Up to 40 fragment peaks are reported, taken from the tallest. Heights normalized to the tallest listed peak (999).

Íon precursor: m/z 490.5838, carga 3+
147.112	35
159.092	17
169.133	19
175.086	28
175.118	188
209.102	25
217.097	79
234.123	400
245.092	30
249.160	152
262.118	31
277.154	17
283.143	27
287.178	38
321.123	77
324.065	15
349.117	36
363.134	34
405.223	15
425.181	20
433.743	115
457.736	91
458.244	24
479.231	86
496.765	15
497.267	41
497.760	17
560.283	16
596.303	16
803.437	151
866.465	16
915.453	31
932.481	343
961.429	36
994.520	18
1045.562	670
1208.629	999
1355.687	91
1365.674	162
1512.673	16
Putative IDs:
1. NFYIETEEIRR, secure
Molecular formula: C65H100N18O21; Calculated monoisotopic mass: 1468.7310 Da; Matched intensity: 77%; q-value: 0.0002; Source protein: RNA helicase (ddx-46, Q965K2); Protein's organism: Caenorhabditis elegans; Measured neutral mass: 1468.730 Da; Stretches of unproven order: T6-E7, E8-R10
Identified fragments: 1208.629 = y9, 1045.562 = y8, 234.123 = a2, 932.481 = y7, 175.118 = y1, 249.160 = internal YI-CO, 803.437 = y6, 457.736 = y7-H2O²⁺, 1355.687 = y10, 287.178 = y4²⁺, 915.453 = y7-NH3, 262.118 = b2, 245.092 = b2-NH3, 425.181 = b3, 277.154 = internal YI, 596.303 = y9-NH3²⁺

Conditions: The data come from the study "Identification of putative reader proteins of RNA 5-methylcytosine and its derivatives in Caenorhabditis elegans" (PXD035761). Source organism: Caenorhabditis elegans. Experimental condition: material: whole worm lysate, RNA bait pulldown; time: gravid adult; medium: NGM plates with E. coli HB101. Digested with trypsin. MS instrument: Q Exactive. Fragment peaks have been charge-reduced to 1+ wherever their charge could be determined.